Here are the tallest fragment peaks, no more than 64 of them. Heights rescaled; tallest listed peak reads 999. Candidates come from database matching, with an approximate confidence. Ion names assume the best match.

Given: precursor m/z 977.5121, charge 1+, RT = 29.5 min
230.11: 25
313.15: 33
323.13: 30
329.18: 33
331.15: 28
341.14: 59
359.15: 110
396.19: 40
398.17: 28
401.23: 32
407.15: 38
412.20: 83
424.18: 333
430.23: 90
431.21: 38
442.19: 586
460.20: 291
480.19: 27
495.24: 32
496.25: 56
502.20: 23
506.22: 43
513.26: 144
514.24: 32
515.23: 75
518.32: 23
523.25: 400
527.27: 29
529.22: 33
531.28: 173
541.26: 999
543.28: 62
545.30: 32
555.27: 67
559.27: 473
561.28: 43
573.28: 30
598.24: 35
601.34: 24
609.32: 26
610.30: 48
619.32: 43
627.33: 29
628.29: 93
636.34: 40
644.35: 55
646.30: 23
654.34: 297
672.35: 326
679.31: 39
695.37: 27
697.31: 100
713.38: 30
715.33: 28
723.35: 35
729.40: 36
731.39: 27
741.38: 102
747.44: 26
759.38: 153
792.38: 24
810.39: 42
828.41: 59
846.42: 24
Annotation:
y5	518.32
b3 +ETQ	359.15
b4 +T	460.20
b5 +V	559.27
b6 +I	672.35
b7 +S	759.38
b8 +S	846.42
y4-H2O	401.23
y6-H2O	601.34
y7-H2O	729.40
b4-H2O	442.19
b5-H2O	541.26
b6-H2O	654.34
b7-H2O	741.38
b8-H2O	828.41
a3	331.15
a5	531.28
a6	644.35
a7	731.39
int. TQ	230.11
int. QTV	329.18
int. TQTV	430.23
Top hit: ETQTVISSI
Confidence in the match: 0.99
Close rivals: -
Modifications: none
Theoretical neutral mass: 976.5077 Da
Intensity explained: 61%
Backbone bonds with an ion: 6 of 8
From protein: Zinc finger protein 106 (ZNF106, Q9H2Y7)
Organism: Homo sapiens

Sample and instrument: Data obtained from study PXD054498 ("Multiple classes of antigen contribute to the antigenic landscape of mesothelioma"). The material is from Homo sapiens. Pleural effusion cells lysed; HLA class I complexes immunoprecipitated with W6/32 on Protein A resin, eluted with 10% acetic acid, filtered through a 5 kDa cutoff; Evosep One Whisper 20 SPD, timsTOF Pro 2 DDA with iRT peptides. Sample conditions: material: pleural effusion cells; clinical group: epithelioid malignant pleural mesothelioma; extract: HLA class I peptides (W6/32 immunoprecipitation). The peptides were not produced by a protease digestion step. Mass spectrometer: Bruker Daltonics timsTOF series.